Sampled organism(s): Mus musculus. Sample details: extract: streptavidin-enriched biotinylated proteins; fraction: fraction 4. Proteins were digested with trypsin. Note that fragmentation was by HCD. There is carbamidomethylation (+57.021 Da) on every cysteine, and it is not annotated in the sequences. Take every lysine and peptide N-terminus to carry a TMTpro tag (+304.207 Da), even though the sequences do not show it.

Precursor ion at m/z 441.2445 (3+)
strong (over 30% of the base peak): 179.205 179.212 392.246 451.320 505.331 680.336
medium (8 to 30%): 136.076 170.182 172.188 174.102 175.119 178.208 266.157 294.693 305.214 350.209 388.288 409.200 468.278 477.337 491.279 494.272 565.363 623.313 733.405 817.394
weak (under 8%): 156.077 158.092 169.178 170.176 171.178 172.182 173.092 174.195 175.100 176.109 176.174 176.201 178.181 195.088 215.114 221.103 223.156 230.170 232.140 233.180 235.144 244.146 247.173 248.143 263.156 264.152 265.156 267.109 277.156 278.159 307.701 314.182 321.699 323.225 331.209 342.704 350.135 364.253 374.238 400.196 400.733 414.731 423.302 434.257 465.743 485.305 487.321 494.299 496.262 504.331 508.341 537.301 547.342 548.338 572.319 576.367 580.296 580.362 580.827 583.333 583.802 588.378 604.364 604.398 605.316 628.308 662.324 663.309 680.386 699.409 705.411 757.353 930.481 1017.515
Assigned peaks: y1 +R = 175.119; y2 +G = 232.140; y3 +V = 331.209; y4 +Y = 494.272; y5 +E = 623.313; y6 +G = 680.336; y7 +H = 817.394; y7 2+ = 409.200; y8 +L = 930.481; y8 2+ = 465.743; b1 +S = 392.246; b2 +L = 505.331; b3 2+ +H = 321.699; b4 +G = 699.409; b4 2+ = 350.209; b5 2+ +E = 414.731; b6 2+ +Y = 496.262; y1-NH3 = 158.092; y2-NH3 = 215.114; y3-NH3 = 314.182; y6-H2O = 662.324; y6-NH3 = 663.309; y7-H2O 2+ = 400.196; b2-H2O = 487.321; a1 = 364.253; a2 = 477.337; internal HG = 195.088; internal GEY = 350.135; imm Y = 136.076; cleaved tag = 305.214
Peptide call: SLHGEYVGR
Chance of being right: 99%
Modifications: only the fixed ones
Share of listed intensity explained: 46%
Bond coverage: 8 of 8
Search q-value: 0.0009
Protein match: Sodium-driven chloride bicarbonate exchanger (Slc4a10, Q5DTL9)
Position in protein: 705-713
Observed mass: 1320.712 Da
Order taken from the database: none